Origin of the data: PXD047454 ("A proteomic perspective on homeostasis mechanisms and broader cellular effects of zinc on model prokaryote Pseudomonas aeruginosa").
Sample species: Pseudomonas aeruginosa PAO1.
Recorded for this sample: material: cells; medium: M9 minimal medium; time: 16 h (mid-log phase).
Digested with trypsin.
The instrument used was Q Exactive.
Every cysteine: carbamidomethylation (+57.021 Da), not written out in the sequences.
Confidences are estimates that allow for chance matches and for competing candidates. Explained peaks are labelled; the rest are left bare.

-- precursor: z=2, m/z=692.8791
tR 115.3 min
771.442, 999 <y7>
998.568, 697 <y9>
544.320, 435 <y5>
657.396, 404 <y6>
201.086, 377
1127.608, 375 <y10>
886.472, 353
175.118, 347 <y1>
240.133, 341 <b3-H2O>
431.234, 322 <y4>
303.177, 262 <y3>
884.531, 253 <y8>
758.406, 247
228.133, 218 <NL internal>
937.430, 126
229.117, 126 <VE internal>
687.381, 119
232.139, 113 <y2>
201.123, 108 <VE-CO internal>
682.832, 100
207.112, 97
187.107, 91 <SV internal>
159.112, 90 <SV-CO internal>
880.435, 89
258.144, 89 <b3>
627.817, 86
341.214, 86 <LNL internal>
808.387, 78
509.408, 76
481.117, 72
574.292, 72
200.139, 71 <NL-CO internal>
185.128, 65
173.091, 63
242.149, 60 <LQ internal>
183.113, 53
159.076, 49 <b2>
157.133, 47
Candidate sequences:
1. ASVENLNLLQAGR | 0.99
PTMs: none; Formula: C58H101N19O20; Calculated mass: 1383.7470 Da; Matched intensity: 72%; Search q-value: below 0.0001; Protein: C4-dicarboxylate ABC transporter (PA5545, Q9HT29); Protein's organism: Pseudomonas aeruginosa; Residues the ladder does not order: A1-S2